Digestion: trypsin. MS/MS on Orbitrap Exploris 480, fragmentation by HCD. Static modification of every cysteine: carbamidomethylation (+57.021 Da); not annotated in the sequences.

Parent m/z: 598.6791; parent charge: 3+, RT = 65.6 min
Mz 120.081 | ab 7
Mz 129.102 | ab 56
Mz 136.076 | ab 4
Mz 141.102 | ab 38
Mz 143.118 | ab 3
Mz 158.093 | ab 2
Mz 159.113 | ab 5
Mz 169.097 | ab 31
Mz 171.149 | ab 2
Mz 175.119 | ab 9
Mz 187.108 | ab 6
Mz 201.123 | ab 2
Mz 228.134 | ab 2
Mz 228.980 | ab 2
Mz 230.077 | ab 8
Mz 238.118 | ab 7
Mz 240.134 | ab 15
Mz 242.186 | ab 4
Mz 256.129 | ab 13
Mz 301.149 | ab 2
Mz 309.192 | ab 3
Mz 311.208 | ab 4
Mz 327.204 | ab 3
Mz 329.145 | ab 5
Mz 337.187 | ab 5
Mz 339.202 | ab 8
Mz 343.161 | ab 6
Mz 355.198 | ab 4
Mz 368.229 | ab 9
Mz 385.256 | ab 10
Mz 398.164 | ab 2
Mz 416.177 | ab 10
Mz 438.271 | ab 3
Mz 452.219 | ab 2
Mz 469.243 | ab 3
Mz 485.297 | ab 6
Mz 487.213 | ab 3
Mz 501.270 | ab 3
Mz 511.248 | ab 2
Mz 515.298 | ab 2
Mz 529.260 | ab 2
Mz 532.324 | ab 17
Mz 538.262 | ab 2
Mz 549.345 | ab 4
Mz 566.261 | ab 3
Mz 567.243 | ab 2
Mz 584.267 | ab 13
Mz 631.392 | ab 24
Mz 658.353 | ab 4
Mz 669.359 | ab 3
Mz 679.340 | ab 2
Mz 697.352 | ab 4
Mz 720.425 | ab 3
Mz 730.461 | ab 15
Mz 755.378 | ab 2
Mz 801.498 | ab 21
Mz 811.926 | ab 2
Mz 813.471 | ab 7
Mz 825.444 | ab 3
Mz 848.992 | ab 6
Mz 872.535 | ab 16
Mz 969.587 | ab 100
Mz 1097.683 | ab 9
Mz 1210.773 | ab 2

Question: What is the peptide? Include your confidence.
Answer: PASVNDLKPAAVVFPLR, 0.99

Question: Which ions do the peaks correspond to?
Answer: 175.12: y1; 385.26: y3; 532.32: y4; 631.39: y5; 730.46: y6; 801.50: y7; 872.54: y8; 969.59: y9; 485.30: y9^2+; 1097.68: y10; 549.35: y10^2+; 1210.77: y11; 720.43: y13^2+; 813.47: y15^2+; 848.99: y16^2+; 169.10: b2; 256.13: b3; 355.20: b4; 469.24: b5; 584.27: b6; 697.35: b7; 825.44: b8; 158.09: y1-17; 368.23: y3-17; 515.30: y4-17; 238.12: b3-18; 337.19: b4-18; 452.22: b5-17; 566.26: b6-18; 567.24: b6-17; 679.34: b7-18; 141.10: a2; 228.13: a3; 327.20: a4; 669.36: a7; 159.11: int SV-28; 187.11: int SV; 230.08: int ND; 240.13: int PAA; 242.19: int LK; 301.15: int SVN; 329.15: int VND; 339.20: int PAAV; 343.16: int NDL; 416.18: int SVND; 438.27: int PAAVV; 120.08: Imm-F

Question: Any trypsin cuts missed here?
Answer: None were missed.

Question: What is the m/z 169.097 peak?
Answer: The m/z 169.097 peak is b2, meaning the first 2 residues (PA), charge 1+.

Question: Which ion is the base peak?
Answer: The annotation at m/z 969.587 is y9, which stands for the last 9 residues (PAAVVFPLR), charge 1+.